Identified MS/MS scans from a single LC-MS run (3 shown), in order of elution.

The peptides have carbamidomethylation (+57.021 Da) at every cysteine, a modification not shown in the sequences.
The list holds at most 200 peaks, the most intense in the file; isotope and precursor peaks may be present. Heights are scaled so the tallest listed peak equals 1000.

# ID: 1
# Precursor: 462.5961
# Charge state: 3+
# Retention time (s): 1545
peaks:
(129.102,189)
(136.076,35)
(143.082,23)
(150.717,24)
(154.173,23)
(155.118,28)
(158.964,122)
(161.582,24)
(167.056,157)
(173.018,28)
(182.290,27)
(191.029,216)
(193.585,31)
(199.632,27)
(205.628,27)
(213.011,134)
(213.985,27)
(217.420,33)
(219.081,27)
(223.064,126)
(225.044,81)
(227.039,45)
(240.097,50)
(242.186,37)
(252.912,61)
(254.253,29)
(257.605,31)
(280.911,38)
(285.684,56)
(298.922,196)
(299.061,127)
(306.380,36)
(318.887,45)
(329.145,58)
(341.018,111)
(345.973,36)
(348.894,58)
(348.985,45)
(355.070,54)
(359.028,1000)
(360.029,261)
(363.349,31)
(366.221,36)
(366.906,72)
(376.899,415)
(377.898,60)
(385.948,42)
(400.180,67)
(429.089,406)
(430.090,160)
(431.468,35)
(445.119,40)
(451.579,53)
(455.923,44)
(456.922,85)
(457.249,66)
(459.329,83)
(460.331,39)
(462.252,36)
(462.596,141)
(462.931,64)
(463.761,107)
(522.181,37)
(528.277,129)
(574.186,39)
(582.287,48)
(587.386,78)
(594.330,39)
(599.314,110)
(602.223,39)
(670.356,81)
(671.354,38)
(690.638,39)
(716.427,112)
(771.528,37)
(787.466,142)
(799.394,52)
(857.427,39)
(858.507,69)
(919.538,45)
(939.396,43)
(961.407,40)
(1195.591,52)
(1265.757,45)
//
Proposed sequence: KAEQAAAEQALKK
P(correct): 95%
Calculated mass: 1384.7674 Da; Bonds covered: 5 of 12; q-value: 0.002; Observed mass: 1384.766 Da
Peak annotations: 129.102 -> y(1)-H2O+, 285.684 -> y(5)-NH3++, 456.922 -> parent-NH3+++, 459.329 -> y(4)+, 460.331 -> y(4)+ isotope, 462.596 -> parent+++, 462.931 -> parent+++ isotope, 528.277 -> b(5)+, 582.287 -> b(6)-NH3+, 587.386 -> y(5)+, 599.314 -> b(6)+, 670.356 -> b(7)+, 671.354 -> b(7)+ isotope, 716.427 -> y(6)+, 787.466 -> y(7)+, 799.394 -> b(8)+, 858.507 -> y(8)+

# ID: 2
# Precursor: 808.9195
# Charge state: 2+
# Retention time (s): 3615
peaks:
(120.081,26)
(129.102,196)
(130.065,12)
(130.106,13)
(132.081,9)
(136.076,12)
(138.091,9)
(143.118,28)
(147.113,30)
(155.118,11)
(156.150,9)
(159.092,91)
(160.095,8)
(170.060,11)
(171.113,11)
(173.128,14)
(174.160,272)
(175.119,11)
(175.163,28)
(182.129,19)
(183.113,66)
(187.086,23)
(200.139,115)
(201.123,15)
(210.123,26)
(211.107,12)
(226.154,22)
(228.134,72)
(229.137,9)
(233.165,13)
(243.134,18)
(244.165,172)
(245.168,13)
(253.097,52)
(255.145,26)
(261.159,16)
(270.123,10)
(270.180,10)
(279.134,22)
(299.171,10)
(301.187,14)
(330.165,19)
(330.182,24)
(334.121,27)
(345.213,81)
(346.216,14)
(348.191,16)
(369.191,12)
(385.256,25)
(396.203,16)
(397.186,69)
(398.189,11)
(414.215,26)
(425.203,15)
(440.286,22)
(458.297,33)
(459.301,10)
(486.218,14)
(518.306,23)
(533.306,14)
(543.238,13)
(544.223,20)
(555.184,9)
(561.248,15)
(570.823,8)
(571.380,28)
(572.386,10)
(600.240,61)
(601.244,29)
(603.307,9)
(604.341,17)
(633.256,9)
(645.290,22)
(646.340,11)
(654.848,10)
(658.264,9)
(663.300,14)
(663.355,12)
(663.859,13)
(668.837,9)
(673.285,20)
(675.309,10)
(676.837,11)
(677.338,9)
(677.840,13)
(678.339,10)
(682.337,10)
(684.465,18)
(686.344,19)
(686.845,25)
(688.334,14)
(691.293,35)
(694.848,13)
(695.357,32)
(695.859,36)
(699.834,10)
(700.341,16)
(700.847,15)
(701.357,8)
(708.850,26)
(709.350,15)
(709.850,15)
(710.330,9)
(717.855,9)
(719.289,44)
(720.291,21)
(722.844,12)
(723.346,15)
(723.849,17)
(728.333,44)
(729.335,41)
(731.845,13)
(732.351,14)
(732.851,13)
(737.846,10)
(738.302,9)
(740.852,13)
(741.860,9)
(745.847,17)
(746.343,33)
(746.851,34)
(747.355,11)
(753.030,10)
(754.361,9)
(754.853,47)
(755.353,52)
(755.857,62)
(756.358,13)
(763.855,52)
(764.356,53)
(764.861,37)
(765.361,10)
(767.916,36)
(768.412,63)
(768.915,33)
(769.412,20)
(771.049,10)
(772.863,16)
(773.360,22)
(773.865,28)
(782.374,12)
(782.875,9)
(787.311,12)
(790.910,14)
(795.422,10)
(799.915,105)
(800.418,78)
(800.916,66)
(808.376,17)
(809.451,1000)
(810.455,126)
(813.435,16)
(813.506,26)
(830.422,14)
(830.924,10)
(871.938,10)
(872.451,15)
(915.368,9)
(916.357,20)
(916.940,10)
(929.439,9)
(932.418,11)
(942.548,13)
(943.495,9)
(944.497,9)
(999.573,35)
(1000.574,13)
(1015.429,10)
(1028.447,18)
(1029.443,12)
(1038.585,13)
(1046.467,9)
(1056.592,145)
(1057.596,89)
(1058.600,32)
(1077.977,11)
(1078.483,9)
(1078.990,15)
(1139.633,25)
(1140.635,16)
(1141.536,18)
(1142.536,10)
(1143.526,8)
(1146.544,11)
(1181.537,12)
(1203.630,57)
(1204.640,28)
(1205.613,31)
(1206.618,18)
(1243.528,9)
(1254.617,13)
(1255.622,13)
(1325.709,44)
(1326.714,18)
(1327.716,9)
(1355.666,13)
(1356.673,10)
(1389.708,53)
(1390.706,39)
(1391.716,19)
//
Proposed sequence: QVWM(ox)GGEELILTPK
P(correct): 99%
Calculated mass: 1615.8280 Da; Bonds covered: 12 of 13; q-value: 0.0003; Observed mass: 1615.824 Da
Peak annotations: 129.102 -> y(1)-H2O+, 130.106 -> y(1)-H2O+ isotope, 147.113 -> y(1)+, 159.092 -> immonium W, 160.095 -> immonium W isotope, 200.139 -> a(2)+, 210.123 -> b(2)-H2O+, 211.107 -> b(2)-NH3+, 226.154 -> y(2)-H2O+, 228.134 -> b(2)+, 229.137 -> b(2)+ isotope, 243.134 -> int(EL), 244.165 -> y(2)+, 245.168 -> y(2)+ isotope, 334.121 -> int(WM(ox)), 345.213 -> y(3)+, 346.216 -> y(3)+ isotope, 396.203 -> b(3)-H2O+, 397.186 -> b(3)-NH3+, 398.189 -> b(3)-NH3+ isotope, 414.215 -> b(3)+, 440.286 -> y(4)-H2O+, 458.297 -> y(4)+, 459.301 -> y(4)+ isotope, 543.238 -> b(4)-H2O+, 544.223 -> b(4)-NH3+, 561.248 -> b(4)+, 571.380 -> y(5)+, 572.386 -> y(5)+ isotope, 658.264 -> b(6)-NH3+, 663.355 -> y(12)-CH4SO++, 663.859 -> y(12)-CH4SO++ isotope, 684.465 -> y(6)+, 686.845 -> y(12)-NH3++, 695.357 -> y(12)++, 695.859 -> y(12)++ isotope, 787.311 -> b(7)-NH3+, 799.915 -> parent-H2O++, 800.418 -> parent-H2O++ isotope, 800.916 -> parent-H2O++ 2nd isotope, 813.506 -> y(7)+, 915.368 -> b(8)-H2O+, 916.357 -> b(8)-NH3+, 942.548 -> y(8)+, 999.573 -> y(9)+, 1000.574 -> y(9)+ isotope, 1028.447 -> b(9)-H2O+, 1029.443 -> b(9)-H2O+ isotope, 1038.585 -> y(10)-H2O+, 1046.467 -> b(9)+, 1056.592 -> y(10)+, 1057.596 -> y(10)+ isotope, 1058.600 -> y(10)+ 2nd isotope, 1139.633 -> y(11)-CH4SO+, 1140.635 -> y(11)-CH4SO+ isotope, 1141.536 -> b(10)-H2O+, 1142.536 -> b(10)-H2O+ isotope, 1203.630 -> y(11)+, 1204.640 -> y(11)+ isotope, 1254.617 -> b(11)-H2O+, 1255.622 -> b(11)-H2O+ isotope, 1325.709 -> y(12)-CH4SO+, 1326.714 -> y(12)-CH4SO+ isotope, 1327.716 -> y(12)-CH4SO+ 2nd isotope, 1355.666 -> b(12)-H2O+, 1356.673 -> b(12)-H2O+ isotope, 1389.708 -> y(12)+, 1390.706 -> y(12)+ isotope, 1391.716 -> y(12)+ 2nd isotope

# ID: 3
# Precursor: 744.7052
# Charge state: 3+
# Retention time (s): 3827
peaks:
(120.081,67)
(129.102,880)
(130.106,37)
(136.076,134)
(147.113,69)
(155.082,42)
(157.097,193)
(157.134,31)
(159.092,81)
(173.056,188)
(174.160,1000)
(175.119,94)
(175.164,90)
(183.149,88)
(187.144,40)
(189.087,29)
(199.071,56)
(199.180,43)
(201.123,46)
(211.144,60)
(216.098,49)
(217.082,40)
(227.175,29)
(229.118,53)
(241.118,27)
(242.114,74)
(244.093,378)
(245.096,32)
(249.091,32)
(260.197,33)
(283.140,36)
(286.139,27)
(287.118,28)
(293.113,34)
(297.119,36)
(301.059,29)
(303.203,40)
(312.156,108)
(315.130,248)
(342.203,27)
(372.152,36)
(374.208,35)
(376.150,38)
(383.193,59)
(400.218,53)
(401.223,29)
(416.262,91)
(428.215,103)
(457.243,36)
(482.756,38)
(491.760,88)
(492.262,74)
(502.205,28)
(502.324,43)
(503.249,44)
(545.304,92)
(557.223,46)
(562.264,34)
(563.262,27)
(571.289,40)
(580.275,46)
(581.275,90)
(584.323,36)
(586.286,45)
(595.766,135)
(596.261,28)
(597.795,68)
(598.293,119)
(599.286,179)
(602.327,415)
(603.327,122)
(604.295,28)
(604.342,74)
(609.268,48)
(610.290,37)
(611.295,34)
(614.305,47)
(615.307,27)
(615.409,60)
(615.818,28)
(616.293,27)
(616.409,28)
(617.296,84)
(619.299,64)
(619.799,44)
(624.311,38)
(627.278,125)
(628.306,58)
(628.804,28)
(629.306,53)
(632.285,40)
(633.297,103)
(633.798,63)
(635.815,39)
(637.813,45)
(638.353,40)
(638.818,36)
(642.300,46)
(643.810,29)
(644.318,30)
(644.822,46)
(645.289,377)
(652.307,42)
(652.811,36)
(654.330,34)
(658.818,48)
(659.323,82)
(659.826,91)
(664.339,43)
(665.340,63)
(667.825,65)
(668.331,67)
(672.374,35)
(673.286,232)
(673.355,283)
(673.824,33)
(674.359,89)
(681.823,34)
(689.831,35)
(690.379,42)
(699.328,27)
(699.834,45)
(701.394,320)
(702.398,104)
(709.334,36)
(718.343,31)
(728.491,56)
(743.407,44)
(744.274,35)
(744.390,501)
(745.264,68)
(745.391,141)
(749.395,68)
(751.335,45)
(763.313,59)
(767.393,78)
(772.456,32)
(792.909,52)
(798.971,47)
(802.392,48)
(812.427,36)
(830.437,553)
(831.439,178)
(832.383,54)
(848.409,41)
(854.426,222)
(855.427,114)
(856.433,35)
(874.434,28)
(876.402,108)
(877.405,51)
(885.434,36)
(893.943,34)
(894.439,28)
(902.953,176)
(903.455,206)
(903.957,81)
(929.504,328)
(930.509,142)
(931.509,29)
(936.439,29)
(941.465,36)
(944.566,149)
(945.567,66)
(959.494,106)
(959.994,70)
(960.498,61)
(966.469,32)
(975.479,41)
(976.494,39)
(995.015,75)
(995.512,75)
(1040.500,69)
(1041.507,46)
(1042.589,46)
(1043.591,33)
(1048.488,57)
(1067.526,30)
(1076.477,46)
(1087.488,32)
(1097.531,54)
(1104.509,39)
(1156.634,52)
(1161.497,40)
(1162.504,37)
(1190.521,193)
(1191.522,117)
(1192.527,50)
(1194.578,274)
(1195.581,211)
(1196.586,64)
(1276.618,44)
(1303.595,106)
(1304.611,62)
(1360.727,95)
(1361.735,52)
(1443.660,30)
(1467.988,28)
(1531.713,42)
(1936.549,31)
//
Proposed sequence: DGAALGYSHGFNIVEVGEQIR
P(correct): 99%
Calculated mass: 2231.0971 Da; Bonds covered: 17 of 20; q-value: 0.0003; Observed mass: 2231.094 Da
Peak annotations: 120.081 -> immonium F, 136.076 -> immonium Y, 173.056 -> b(2)+, 175.119 -> y(1)+, 216.098 -> a(3)+, 244.093 -> b(3)+, 245.096 -> b(3)+ isotope, 286.139 -> int(EVG), 297.119 -> b(4)-H2O+, 315.130 -> b(4)+, 342.203 -> int(IVE), 400.218 -> a(5)+, 401.223 -> a(5)+ isotope, 416.262 -> y(3)+, 428.215 -> b(5)+, 545.304 -> y(4)+, 595.766 -> b(12)++, 602.327 -> y(5)+, 603.327 -> y(5)+ isotope, 652.307 -> b(13)++, 652.811 -> b(13)++ isotope, 701.394 -> y(6)+, 702.398 -> y(6)+ isotope, 749.395 -> y(13)++, 792.909 -> y(14)++, 812.427 -> y(7)-H2O+, 830.437 -> y(7)+, 831.439 -> y(7)+ isotope, 874.434 -> y(15)++, 893.943 -> y(16)-H2O++, 894.439 -> y(16)-H2O++ isotope, 902.953 -> y(16)++, 903.455 -> y(16)++ isotope, 903.957 -> y(16)++ 2nd isotope, 929.504 -> y(8)+, 930.509 -> y(8)+ isotope, 931.509 -> y(8)+ 2nd isotope, 959.494 -> y(17)++, 959.994 -> y(17)++ isotope, 960.498 -> y(17)++ 2nd isotope, 995.015 -> y(18)++, 995.512 -> y(18)++ isotope, 1042.589 -> y(9)+, 1043.591 -> y(9)+ isotope, 1048.488 -> a(11)+, 1076.477 -> b(11)+, 1156.634 -> y(10)+, 1190.521 -> b(12)+, 1191.522 -> b(12)+ isotope, 1192.527 -> b(12)+ 2nd isotope, 1303.595 -> b(13)+, 1360.727 -> y(12)+, 1361.735 -> y(12)+ isotope, 1531.713 -> b(15)+

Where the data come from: Proteins were digested with trypsin. Mass spectrometer: Q Exactive HF.